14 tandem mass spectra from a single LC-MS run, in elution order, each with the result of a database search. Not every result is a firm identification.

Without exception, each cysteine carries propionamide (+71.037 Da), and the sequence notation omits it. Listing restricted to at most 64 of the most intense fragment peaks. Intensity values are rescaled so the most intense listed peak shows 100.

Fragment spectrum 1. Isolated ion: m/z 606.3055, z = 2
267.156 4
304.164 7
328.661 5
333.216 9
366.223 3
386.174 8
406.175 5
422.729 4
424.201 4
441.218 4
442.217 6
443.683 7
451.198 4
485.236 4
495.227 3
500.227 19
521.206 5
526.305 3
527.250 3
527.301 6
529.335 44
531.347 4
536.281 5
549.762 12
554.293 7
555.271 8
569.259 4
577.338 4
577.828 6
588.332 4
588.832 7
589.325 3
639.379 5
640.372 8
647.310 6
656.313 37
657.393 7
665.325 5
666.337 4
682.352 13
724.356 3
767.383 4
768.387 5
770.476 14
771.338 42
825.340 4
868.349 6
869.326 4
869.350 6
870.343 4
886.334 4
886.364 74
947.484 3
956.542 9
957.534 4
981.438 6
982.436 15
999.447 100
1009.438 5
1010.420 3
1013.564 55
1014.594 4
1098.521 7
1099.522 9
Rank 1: LVLDDTNHER
Estimated confidence: 99%
Protein: 2',3'-cyclic-nucleotide 3'-phosphodiesterase (CNP, P09543)
Fragment assignments: y2+ at 304.164, y5++ at 328.661, y6++ at 386.174, y3-NH3+ at 424.201, y3+ at 441.218, y7++ at 443.683, y8++ at 500.227, y9++ at 549.762, y4+ at 555.271, y5+ at 656.313, y6+ at 771.338, y7-H2O+ at 868.349, y7-NH3+ at 869.350, y7+ at 886.364, y8-H2O+ at 981.438, y8-NH3+ at 982.436, y8+ at 999.447, y9+ at 1098.521

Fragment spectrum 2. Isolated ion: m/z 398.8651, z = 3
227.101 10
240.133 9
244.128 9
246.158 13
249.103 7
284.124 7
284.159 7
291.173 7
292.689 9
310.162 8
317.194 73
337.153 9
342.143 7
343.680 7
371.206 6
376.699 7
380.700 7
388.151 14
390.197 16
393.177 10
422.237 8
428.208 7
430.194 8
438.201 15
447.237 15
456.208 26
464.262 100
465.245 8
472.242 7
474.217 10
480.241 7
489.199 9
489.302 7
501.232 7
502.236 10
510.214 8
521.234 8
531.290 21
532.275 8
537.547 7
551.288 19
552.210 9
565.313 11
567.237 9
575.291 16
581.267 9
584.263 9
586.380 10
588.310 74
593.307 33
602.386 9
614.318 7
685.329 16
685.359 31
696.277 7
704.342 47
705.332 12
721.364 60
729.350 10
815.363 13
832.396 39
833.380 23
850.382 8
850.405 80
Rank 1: TDKEQEFAAR
Estimated confidence: 99%
Protein: Band 4.1-like protein 3 (EPB41L3, Q9Y2J2)
Fragment assignments: int(DK) at 244.128, y2+ at 246.158, y3+ at 317.194, y4-NH3+ at 447.237, b4-H2O+ at 456.208, y4+ at 464.262, b4+ at 474.217, int(DKEQ) at 501.232, y5-H2O+ at 575.291, b5-H2O+ at 584.263, y5+ at 593.307, y6-NH3+ at 704.342, y6+ at 721.364, y7-H2O+ at 832.396, y7-NH3+ at 833.380, y7+ at 850.405

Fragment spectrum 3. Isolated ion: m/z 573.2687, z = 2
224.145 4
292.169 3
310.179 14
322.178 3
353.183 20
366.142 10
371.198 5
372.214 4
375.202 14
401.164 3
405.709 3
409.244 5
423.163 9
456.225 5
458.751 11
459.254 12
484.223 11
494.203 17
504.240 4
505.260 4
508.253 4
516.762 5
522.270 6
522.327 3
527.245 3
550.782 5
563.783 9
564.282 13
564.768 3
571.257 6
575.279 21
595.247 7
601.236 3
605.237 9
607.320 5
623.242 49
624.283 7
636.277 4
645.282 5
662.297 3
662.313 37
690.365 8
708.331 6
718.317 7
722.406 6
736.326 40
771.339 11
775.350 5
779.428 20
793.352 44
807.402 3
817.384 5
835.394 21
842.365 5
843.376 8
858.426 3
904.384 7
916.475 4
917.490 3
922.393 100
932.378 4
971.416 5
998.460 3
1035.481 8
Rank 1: no peptide assigned

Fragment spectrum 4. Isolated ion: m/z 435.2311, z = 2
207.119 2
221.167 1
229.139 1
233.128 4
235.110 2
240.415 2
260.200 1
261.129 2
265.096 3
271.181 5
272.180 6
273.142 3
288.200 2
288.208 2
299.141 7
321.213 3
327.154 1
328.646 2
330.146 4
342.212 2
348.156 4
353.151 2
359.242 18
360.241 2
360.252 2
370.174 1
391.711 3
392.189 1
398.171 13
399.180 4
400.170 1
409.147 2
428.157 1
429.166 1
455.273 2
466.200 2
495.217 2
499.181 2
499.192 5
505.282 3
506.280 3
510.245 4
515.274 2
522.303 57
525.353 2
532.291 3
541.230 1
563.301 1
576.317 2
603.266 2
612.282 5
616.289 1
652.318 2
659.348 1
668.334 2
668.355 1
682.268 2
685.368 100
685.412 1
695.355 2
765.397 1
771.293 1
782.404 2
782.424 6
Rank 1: SPYYALR
Estimated confidence: 99%
Protein: Cartilage acidic protein 1 (CRTAC1, Q9NQ79)
Fragment assignments: int(YA) at 235.110, y2-NH3+ at 271.181, y2+ at 288.200, b3-H2O+ at 330.146, y3-NH3+ at 342.212, b3+ at 348.156, y3+ at 359.242, y6++ at 391.711, int(YYA) at 398.171, y4-NH3+ at 505.282, y4+ at 522.303, y5-NH3+ at 668.334, y5+ at 685.368, y6-NH3+ at 765.397, y6+ at 782.424

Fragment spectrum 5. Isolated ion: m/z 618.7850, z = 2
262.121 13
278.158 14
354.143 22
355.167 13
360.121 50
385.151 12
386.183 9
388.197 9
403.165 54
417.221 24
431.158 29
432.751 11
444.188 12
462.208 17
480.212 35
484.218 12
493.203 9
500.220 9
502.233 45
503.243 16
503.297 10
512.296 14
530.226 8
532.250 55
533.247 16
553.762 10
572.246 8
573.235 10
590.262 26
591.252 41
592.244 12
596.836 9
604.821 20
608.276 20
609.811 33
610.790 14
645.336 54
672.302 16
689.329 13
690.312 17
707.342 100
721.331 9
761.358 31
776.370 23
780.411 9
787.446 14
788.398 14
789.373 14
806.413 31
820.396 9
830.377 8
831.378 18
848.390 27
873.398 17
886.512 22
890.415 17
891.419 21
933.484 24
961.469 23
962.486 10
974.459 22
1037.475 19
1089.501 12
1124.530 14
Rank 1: FDD(-18.01)AVVQSDMK
Estimated confidence: 75%
Close rivals: FD(-18.01)DAVVQSDMK [10%]
Protein: Heat shock cognate 71 kDa protein (HSPA8, P11142)
Fragment assignments (best match): y2+ at 278.158, b3+ at 360.121, a4+ at 403.165, b4+ at 431.158, y4-H2O+ at 462.208, y4+ at 480.212, a5+ at 502.233, b5+ at 530.226, y5-H2O+ at 590.262, y5-NH3+ at 591.252, y5+ at 608.276, y6-H2O+ at 689.329, y6-NH3+ at 690.312, y6+ at 707.342, y7-H2O+ at 788.398, y7-NH3+ at 789.373, y7+ at 806.413, y9+ at 974.459, y10+ at 1089.501

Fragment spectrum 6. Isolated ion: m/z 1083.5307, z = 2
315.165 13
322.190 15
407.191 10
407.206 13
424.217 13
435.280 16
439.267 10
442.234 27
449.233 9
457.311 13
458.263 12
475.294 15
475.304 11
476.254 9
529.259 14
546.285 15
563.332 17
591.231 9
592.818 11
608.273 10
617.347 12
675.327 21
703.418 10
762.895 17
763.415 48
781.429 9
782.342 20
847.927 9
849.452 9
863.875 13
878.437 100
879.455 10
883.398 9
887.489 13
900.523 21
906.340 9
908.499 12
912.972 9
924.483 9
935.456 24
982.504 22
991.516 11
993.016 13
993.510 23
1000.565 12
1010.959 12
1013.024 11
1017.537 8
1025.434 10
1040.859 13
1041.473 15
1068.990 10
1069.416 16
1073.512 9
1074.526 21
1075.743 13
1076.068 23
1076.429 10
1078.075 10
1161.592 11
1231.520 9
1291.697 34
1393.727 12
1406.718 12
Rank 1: (+27.99)-LQTASDESYKDPTNIQLSK
Estimated confidence: 35%
Fragment assignments: b4-H2O+ at 424.217, b4+ at 442.234, y4-NH3+ at 458.263, y4+ at 475.294, b5+ at 529.259, y10-H2O++ at 563.332, y8+ at 900.523, parent-H2O++ at 1074.526, y12+ at 1393.727

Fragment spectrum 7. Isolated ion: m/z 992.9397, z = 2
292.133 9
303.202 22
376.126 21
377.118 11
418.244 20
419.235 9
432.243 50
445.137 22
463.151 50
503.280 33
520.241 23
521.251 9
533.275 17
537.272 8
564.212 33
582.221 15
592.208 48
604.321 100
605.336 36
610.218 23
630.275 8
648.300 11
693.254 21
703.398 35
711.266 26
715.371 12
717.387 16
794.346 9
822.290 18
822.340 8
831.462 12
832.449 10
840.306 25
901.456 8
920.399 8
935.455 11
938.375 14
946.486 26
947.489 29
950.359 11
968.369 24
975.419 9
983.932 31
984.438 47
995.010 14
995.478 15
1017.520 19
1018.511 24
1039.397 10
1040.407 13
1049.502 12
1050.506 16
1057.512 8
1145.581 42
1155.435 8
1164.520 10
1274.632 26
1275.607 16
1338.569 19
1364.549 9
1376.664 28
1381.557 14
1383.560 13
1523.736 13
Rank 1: (+27.99)-MTDSFTEQADQVTAEVGK
Estimated confidence: 85%
Protein: Dihydropteridine reductase (QDPR, P09417)
Fragment assignments: y3+ at 303.202, y4+ at 432.243, b4-H2O+ at 445.137, b4+ at 463.151, y5+ at 503.280, a5+ at 582.221, b5-H2O+ at 592.208, y6+ at 604.321, b5+ at 610.218, b6-H2O+ at 693.254, y7+ at 703.398, b6+ at 711.266, b7-H2O+ at 822.290, y8+ at 831.462, b7+ at 840.306, y9+ at 946.486, y9+ M+1 at 947.489, b8-H2O+ at 950.359, b8+ at 968.369, parent-H2O++ at 983.932, parent-NH3++ at 984.438, y10+ at 1017.520, b9+ at 1039.397, y11+ at 1145.581, y12+ at 1274.632, b12-NH3+ at 1364.549, b12+ at 1381.557

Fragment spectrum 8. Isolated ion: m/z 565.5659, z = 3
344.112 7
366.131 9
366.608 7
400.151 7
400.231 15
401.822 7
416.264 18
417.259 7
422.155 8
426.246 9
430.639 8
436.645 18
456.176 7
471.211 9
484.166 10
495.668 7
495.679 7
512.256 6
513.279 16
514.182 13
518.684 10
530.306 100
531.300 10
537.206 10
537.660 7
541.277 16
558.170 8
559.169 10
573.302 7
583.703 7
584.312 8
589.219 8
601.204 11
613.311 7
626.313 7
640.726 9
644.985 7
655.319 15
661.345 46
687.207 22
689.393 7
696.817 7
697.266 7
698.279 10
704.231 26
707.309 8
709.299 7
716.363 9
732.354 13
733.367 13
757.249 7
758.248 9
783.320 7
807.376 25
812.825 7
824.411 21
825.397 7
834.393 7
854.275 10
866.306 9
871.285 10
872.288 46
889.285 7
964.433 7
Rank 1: AGDFLEANYMNLQR with an iron(III) ion in place of three protons (+52.911 Da) (unlocalised)
Estimated confidence: 40%
Fragment assignments: y3+ at 416.264, y4-NH3+ at 513.279, y4+ at 530.306, y10++ at 626.313, y5+ at 661.345, b7+ at 757.249, y6-NH3+ at 807.376, y6+ at 824.411, b8+ at 871.285

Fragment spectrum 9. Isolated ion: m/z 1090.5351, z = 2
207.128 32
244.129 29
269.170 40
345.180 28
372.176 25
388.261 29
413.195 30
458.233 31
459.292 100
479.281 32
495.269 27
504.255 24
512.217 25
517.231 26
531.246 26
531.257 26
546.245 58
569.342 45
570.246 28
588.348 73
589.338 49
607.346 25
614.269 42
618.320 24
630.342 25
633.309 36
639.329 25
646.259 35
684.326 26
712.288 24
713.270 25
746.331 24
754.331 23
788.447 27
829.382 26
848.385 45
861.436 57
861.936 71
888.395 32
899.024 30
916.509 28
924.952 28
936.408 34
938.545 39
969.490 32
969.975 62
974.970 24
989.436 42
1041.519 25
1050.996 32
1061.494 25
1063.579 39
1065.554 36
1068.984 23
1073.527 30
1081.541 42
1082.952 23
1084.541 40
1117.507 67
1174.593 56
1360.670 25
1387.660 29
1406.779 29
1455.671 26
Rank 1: LEESSN(+0.98)NLTQFQTVEAQLK
Estimated confidence: 60%
Close rivals: LEESSNN(+0.98)LTQFQTVEAQLK [35%]
Protein: Dystonin (DST, Q03001)
Fragment assignments (best match): b3+ at 372.176, y3+ at 388.261, y4+ at 459.292, b5+ at 546.245, y7+ at 788.447, y15++ at 861.436, y15++ M+1 at 861.936, b8+ at 888.395, y8+ at 916.509, y17++ at 969.490, b9+ at 989.436, y9+ at 1063.579, parent-H2O++ at 1081.541, b10+ at 1117.507, y10-NH3+ at 1174.593

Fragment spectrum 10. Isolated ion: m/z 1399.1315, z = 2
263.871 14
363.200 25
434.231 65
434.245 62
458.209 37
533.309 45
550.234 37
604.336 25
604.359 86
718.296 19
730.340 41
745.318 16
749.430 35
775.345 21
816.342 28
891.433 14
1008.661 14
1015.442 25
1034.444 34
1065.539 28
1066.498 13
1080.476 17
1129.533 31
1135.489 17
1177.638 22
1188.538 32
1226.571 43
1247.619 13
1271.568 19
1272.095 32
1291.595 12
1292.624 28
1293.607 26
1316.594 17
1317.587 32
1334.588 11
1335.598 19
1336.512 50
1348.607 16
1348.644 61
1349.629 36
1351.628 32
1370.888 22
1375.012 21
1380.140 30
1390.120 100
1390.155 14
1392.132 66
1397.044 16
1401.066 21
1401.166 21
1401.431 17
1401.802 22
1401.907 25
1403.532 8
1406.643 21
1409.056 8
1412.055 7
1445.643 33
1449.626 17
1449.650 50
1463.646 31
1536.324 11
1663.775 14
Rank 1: GAGAASSTDSLDTLSN(+0.98)GPEGCMVAVATSR
Estimated confidence: 85%
Protein: Neurofilament heavy polypeptide (NEFH, P12036)
Fragment assignments: y3+ at 363.200, y4+ at 434.231, y5+ at 533.309, y6+ at 604.336, b9+ at 718.296, b12-H2O+ at 1015.442, y10+ at 1065.539, y24-H2O++ at 1226.571, y12+ at 1291.595, b15-H2O+ at 1316.594, b15+ at 1334.588, y13+ at 1348.644, parent-H2O++ at 1390.120, y14-H2O+ at 1445.643, b16+ at 1449.626, y14+ at 1463.646, y16+ at 1663.775

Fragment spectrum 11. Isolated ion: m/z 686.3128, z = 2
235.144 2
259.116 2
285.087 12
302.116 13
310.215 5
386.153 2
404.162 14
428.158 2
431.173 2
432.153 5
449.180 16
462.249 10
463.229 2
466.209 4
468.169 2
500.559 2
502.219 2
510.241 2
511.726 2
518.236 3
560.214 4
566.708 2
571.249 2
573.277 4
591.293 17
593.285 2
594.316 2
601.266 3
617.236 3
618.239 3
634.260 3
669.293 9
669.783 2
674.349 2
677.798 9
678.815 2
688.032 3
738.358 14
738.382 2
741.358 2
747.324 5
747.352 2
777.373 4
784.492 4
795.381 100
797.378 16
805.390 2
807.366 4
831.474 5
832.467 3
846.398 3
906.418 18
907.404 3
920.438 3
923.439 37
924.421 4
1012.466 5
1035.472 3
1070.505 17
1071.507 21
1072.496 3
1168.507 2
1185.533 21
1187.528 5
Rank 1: WDFQGFECIR
Estimated confidence: 99%
Protein: Platelet-activating factor acetylhydrolase IB subunit beta (PAFAH1B1, P43034)
Fragment assignments: b2+ at 302.116, b3-H2O+ at 431.173, b3+ at 449.180, y3+ at 462.249, b4-NH3+ at 560.214, y4-H2O+ at 573.277, y4+ at 591.293, b5-NH3+ at 617.236, b5+ at 634.260, parent-NH3++ at 677.798, y5+ at 738.358, y6-H2O+ at 777.373, y6+ at 795.381, y7-NH3+ at 906.418, y7+ at 923.439, y8+ at 1070.505, y8+ M+1 at 1071.507, y9-NH3+ at 1168.507, y9+ at 1185.533

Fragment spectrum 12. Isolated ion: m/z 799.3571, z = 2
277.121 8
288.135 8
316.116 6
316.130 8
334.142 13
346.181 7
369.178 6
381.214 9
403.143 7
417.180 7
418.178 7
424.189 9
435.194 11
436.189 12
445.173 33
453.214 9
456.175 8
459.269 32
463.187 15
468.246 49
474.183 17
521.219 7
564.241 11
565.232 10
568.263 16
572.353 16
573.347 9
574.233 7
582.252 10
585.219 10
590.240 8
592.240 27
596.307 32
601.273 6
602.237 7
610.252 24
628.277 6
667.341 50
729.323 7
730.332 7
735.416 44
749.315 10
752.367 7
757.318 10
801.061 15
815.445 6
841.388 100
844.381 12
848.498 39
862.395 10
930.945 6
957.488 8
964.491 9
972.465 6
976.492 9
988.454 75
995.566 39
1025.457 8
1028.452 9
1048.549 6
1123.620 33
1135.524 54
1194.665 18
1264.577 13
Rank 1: EGFEFFCAQSFSK
Estimated confidence: 99%
Protein: Aspartate aminotransferase, cytoplasmic (GOT1, P17174)
Fragment assignments: int(FE) at 277.121, b3-H2O+ at 316.130, b3+ at 334.142, y3+ at 381.214, int(FEF) at 424.189, b4-H2O+ at 445.173, b4+ at 463.187, y4+ at 468.246, int(FCAQ) at 521.219, y9++ at 568.263, a5+ at 582.252, b5-H2O+ at 592.240, y5+ at 596.307, b5+ at 610.252, y6+ at 667.341, a6+ at 729.323, b6+ at 757.318, y7+ at 841.388, y8+ at 988.454, y9+ at 1135.524, y10+ at 1264.577

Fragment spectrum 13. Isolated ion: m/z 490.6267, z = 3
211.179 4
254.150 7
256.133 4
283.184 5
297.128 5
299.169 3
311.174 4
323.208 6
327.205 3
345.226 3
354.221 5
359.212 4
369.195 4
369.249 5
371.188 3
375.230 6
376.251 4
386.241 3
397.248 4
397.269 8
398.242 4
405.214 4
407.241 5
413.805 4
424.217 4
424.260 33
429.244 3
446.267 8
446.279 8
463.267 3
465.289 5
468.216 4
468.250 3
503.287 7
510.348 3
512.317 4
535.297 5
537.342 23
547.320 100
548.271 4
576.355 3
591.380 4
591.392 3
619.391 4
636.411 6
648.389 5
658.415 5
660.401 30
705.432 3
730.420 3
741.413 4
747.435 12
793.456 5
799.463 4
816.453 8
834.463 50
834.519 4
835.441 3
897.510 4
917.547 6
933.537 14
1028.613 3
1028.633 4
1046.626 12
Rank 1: LIS(-18.01)QIVSSITASLR
Estimated confidence: 85%
Fragment assignments: int(IS(-18.01)Q) at 311.174, y3+ at 375.230, b4+ at 424.260, y4-NH3+ at 429.244, y4+ at 446.267, b5+ at 537.342, y5+ at 547.320, b6-NH3+ at 619.391, b6+ at 636.411, y6+ at 660.401, b7-H2O+ at 705.432, y7-NH3+ at 730.420, y7+ at 747.435, b8-NH3+ at 793.456, y8-H2O+ at 816.453, y8+ at 834.463, y9+ at 933.537, y10-H2O+ at 1028.613, y10+ at 1046.626

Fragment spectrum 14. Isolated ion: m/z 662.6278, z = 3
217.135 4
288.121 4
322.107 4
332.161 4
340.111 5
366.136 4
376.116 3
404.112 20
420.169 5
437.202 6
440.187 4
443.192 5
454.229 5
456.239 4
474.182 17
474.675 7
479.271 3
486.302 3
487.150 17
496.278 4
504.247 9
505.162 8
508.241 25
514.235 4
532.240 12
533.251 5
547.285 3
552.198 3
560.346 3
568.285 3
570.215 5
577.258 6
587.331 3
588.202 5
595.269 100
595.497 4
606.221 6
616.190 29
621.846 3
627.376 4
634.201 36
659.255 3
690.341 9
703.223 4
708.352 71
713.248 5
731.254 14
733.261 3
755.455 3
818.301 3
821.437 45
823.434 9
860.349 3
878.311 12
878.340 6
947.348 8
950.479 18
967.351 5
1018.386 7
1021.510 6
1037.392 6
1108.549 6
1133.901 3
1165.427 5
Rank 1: (+27.99)-MEDTEPFSAELLSAMMR
Estimated confidence: 90%
Protein: Guanine nucleotide-binding protein G(o) subunit alpha (GNAO1, P09471)
Fragment assignments: int(PFS) at 332.161, a3+ at 376.116, b3+ at 404.112, y3-NH3+ at 420.169, y3+ at 437.202, b4-H2O+ at 487.150, b4+ at 505.162, y4+ at 508.241, int(PFSAE) at 532.240, y5-H2O+ at 577.258, y5+ at 595.269, b5-H2O+ at 616.190, b5+ at 634.201, y6-H2O+ at 690.341, y6+ at 708.352, b6-H2O+ at 713.248, b6+ at 731.254, y7+ at 821.437, b8-H2O+ at 947.348, y8+ at 950.479, b9-H2O+ at 1018.386, y9+ at 1021.510, y10+ at 1108.549, b10+ at 1165.427

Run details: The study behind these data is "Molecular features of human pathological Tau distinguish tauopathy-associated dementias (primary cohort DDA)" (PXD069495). Organism(s): Homo sapiens. Recorded for this sample: material: cerebral cortex; clinical group: Alzheimer disease; extract: sarkosyl-insoluble fraction. The digest was prepared with trypsin. The instrument was timsTOF Pro.